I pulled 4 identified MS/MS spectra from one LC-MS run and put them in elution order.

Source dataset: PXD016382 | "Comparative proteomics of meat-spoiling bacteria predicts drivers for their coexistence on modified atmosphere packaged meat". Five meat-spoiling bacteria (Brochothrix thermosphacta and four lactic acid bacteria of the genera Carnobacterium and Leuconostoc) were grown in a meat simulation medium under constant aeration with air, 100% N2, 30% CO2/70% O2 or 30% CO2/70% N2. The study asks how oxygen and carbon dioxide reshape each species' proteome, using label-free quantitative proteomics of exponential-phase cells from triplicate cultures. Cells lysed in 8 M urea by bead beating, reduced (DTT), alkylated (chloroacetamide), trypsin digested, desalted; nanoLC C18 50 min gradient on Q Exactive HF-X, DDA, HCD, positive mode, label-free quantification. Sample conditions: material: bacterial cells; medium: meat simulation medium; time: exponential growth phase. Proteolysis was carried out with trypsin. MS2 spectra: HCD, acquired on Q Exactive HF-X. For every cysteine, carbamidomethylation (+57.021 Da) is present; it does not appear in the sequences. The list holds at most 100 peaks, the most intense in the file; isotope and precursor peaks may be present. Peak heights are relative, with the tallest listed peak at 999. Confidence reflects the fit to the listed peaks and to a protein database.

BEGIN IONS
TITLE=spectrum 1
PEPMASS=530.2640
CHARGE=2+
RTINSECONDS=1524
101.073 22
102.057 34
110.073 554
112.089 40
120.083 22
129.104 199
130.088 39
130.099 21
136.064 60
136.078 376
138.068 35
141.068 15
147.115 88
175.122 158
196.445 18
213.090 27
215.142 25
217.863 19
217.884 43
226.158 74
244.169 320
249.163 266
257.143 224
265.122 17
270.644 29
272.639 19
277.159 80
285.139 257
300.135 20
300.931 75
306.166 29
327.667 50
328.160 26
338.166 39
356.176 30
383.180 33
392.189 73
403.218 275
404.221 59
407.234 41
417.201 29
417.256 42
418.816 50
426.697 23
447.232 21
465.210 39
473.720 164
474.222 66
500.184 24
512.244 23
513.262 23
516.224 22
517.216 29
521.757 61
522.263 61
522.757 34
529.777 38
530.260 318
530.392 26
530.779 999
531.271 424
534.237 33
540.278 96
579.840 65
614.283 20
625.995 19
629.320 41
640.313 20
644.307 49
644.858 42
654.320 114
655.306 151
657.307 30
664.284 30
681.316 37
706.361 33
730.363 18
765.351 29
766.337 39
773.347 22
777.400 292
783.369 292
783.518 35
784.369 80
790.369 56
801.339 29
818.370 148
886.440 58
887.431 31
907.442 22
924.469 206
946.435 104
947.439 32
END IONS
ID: LYENHPMR, confident
Peak annotations:
102.057: immonium E
110.073: immonium H
112.089: immonium R-NH3
136.078: immonium Y
175.122: y1
249.163: a2
270.644: y4²⁺
277.159: b2
306.166: y2
327.667: y5²⁺
383.180: y6-H2O²⁺
392.189: y6²⁺
403.218: y3
404.221: y3 iso1
465.210: y7-NH3²⁺
473.720: y7²⁺
474.222: y7²⁺ iso1
521.757: prec-NH3²⁺
522.263: prec-NH3²⁺ iso1
530.260: prec²⁺
540.278: y4
654.320: y5
657.307: b5
765.351: y6-H2O
766.337: y6-NH3
783.369: y6
784.369: y6 iso1
946.435: y7
947.439: y7 iso1

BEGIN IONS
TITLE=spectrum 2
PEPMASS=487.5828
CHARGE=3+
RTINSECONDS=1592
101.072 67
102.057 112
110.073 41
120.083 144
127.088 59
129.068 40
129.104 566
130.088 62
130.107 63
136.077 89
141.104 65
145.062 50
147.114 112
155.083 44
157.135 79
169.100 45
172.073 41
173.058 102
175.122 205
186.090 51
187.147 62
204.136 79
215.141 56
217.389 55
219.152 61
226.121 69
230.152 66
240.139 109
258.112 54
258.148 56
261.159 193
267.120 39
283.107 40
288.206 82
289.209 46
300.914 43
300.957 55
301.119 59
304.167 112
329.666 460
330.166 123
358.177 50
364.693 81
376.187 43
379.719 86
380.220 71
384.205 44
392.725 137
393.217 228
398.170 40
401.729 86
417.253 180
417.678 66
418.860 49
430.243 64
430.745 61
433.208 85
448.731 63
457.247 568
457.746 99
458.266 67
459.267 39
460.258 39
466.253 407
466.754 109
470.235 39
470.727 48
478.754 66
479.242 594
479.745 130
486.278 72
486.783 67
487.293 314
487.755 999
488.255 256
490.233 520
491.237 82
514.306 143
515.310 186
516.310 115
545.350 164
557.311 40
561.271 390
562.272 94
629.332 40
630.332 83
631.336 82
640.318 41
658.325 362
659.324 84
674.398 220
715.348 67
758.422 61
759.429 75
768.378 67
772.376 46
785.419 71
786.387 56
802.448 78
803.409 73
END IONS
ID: EKFVANGGPAGGDGGK, confident
Peak annotations:
102.057: a1
120.083: immonium F
129.104: y1-H2O
130.088: y1-NH3
130.107: y1-H2O iso1
147.114: y1
186.090: internal-AGG
204.136: y2
226.121: internal-GPA
230.152: a2
240.139: b2-H2O
258.148: b2
261.159: y3
301.119: internal-AGGD
329.666: y8²⁺
330.166: y8²⁺ iso1
358.177: y9²⁺
364.693: b7-H2O²⁺
376.187: y4
398.170: internal-PAGGD
433.208: y5
490.233: y6
491.237: y6 iso1
557.311: b5-H2O
561.271: y7
562.272: y7 iso1
640.318: y8-H2O
658.325: y8
659.324: y8 iso1
715.348: y9
772.376: y10
786.387: b8-NH3
803.409: b8

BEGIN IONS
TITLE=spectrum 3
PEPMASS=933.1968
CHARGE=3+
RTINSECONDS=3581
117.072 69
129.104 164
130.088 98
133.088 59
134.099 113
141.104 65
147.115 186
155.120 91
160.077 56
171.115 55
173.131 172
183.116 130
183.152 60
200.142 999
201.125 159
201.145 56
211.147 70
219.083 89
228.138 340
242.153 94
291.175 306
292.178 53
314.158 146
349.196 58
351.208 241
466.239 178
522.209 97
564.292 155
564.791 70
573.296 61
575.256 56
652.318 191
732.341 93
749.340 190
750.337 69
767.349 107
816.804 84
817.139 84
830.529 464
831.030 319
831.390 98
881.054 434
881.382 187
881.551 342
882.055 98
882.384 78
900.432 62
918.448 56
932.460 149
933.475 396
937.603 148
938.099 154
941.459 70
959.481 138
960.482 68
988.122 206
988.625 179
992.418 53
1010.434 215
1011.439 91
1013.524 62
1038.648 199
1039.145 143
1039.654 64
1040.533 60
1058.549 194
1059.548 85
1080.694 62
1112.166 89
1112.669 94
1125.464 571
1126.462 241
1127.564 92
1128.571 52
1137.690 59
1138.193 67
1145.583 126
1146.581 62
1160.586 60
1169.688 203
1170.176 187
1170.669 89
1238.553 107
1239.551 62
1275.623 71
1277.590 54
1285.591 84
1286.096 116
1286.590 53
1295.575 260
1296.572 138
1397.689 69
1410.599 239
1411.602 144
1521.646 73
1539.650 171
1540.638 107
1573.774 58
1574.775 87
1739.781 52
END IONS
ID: MSIQDM[Oxidation]TTITPQQLINIRPVVAAIK, fairly confident
Peak annotations:
129.104: y1-H2O
130.088: y1-NH3
147.115: y1
219.083: b2
314.158: b3-H2O
575.256: b5
830.529: y15²⁺
831.030: y15²⁺ iso1
881.054: y16²⁺
881.551: y16²⁺ iso1
882.055: y16²⁺ iso2
937.603: y17²⁺
938.099: y17²⁺ iso1
988.122: y18²⁺
988.625: y18²⁺ iso1
1038.648: y19²⁺
1039.145: y19²⁺ iso1
1039.654: y19²⁺ iso2
1112.166: y20²⁺
1112.669: y20²⁺ iso1
1169.688: y21²⁺

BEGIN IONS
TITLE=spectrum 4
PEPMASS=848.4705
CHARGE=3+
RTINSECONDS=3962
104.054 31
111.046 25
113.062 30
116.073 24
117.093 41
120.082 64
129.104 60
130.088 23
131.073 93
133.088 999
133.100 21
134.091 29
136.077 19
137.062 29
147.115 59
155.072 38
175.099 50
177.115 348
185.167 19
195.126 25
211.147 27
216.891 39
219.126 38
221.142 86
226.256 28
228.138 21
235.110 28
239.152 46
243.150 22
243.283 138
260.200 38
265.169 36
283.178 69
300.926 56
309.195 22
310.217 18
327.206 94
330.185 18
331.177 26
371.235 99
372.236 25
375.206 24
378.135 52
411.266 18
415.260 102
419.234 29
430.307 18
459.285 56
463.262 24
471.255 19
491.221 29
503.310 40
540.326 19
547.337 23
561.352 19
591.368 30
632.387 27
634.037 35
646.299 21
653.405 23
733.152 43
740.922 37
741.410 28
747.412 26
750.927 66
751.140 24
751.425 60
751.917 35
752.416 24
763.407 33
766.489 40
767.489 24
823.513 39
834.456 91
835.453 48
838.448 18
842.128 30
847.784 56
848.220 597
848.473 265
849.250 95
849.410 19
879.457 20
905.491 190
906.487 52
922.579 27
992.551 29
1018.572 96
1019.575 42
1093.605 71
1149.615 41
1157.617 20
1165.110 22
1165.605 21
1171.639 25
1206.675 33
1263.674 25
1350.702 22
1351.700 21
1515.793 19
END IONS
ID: NKSPLLIGVAAESNMLASDAMAVIK, confident
Peak annotations:
104.054: immonium M
129.104: y1-H2O
130.088: y1-NH3
147.115: y1
243.150: b2
260.200: y2
327.206: b6²⁺
330.185: b3
430.307: y4
540.326: b5
561.352: y5
632.387: y6
653.405: b6
747.412: y7
763.407: b15²⁺
766.489: b7
767.489: b7 iso1
823.513: b8
834.456: y8
835.453: y8 iso1
905.491: y9
906.487: y9 iso1
922.579: b9
1018.572: y10
1019.575: y10 iso1
1149.615: y11
1206.675: y24-NH3²⁺
1263.674: y12
1350.702: y13
1351.700: y13 iso1